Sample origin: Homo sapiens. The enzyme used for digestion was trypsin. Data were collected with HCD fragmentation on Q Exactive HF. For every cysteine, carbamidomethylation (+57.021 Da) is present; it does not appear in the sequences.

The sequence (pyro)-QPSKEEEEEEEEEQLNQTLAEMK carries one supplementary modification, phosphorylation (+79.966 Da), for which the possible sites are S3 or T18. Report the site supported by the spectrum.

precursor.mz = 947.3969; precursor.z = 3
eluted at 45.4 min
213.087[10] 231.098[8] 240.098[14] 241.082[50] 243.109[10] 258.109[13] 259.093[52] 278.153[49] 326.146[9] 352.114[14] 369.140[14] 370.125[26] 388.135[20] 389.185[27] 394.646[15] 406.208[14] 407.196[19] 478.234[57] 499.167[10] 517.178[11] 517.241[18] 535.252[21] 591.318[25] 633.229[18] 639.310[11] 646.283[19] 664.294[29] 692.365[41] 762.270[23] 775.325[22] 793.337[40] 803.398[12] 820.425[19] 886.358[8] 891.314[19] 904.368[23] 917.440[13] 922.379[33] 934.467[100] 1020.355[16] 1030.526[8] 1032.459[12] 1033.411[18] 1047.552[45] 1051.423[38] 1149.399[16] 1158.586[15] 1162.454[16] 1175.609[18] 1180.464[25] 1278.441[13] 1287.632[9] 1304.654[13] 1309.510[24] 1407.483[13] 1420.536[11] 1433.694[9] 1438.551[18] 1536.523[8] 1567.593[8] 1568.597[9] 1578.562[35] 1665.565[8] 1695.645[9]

It is on S3, making the peptide (pyro)-QPS(ph)KEEEEEEEEEQLNQTLAEMK. Placement on S3 fits y6+ at 692.365, y8+ at 934.467 and y9+ at 1047.552; placement on T18 does not.

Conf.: secure
Fragment annotation:
- 934.467: y8+
- 478.234: y4+
- 259.093: internal EE
- 241.082: internal EE-H2O
- 278.153: y2+
- 1047.552: y9+
- 692.365: y6+
- 793.337: b7-H3PO4+
- 1051.423: b9-H3PO4+
- 922.379: b8-H3PO4+
- 664.294: b6-H3PO4+
- 389.185: y3-H2O+
- 370.125: internal EEE-H2O
- 1180.464: b10-H3PO4+
- 591.318: y5+
- 1309.510: b11-H3PO4+
- 762.270: b6+
- 535.252: b5-H3PO4+
- 388.135: internal EEE
- 891.314: b7+
- 820.425: y7+
- 407.196: y3+
- 633.229: b5+
- 1438.551: b12-H3PO4+
- 1175.609: y10+
- 1020.355: b8+
- 1149.399: b9+
- 1158.586: y10-NH3+
- 240.098: internal EQ-H2O
- 406.208: b4-H3PO4+
- 1407.483: b11+
- 1278.441: b10+
- 917.440: y8-NH3+
- 1304.654: y11+
- 258.109: internal EQ
- 803.398: y7-NH3+
- 517.178: internal EEEE
- 243.109: internal NQ
- 1433.694: y12+
- 1568.597: b13-H3PO4+ 13C
- 1695.645: b14-H3PO4+
- 1287.632: y11-NH3+
- 1536.523: b12+
- 1030.526: y9-NH3+
- 1567.593: b13-H3PO4+
- 231.098: internal EE-CO
- 1665.565: b13+